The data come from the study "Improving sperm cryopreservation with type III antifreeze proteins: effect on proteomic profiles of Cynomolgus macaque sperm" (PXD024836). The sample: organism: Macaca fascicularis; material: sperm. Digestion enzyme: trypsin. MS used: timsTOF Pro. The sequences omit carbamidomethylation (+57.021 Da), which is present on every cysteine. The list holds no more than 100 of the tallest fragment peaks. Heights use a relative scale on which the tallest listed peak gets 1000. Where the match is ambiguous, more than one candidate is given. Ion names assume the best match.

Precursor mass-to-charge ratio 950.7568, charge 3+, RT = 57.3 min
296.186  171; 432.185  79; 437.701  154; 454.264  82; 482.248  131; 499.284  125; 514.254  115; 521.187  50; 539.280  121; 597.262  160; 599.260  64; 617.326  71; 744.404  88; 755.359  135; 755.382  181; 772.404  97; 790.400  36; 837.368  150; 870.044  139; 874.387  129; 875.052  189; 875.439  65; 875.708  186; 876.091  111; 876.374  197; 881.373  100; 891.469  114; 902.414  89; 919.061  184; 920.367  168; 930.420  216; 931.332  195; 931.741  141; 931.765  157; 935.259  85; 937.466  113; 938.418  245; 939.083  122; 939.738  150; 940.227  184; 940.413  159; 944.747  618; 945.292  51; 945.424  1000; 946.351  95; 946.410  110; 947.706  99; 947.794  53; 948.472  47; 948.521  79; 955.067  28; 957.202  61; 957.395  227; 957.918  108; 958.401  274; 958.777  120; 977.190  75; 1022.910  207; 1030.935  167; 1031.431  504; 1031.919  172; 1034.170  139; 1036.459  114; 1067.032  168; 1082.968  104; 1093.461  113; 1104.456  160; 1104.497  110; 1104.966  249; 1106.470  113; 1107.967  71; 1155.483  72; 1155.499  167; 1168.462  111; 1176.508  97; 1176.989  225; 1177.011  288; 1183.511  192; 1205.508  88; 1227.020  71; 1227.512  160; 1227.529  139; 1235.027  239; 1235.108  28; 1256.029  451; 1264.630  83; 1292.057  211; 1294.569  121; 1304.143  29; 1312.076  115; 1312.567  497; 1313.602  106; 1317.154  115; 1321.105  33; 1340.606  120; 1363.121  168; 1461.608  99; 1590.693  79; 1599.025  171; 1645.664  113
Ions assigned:
y7^2 437.701
b5-NH3 482.248
b5 499.284
y4 514.254
b6-NH3 539.280
y9^2 599.260
b8-H2O 772.404
b8 790.400
y7 874.387
y22^3 875.052
b9 937.466
parent-H2O^3 944.747
y15^2 957.395
y16^2 1030.935
y17^2 1104.497
y19^2 1176.508
y20^2 1227.020
y20^2 isotope 1227.512
y20^2 isotope 1227.529
y22^2 1312.076
y13 1645.664
ID: QVIGTGSFFPK(+43.01)GEDFYCVTCHETK (40%)
Measured neutral mass: 2849.249 Da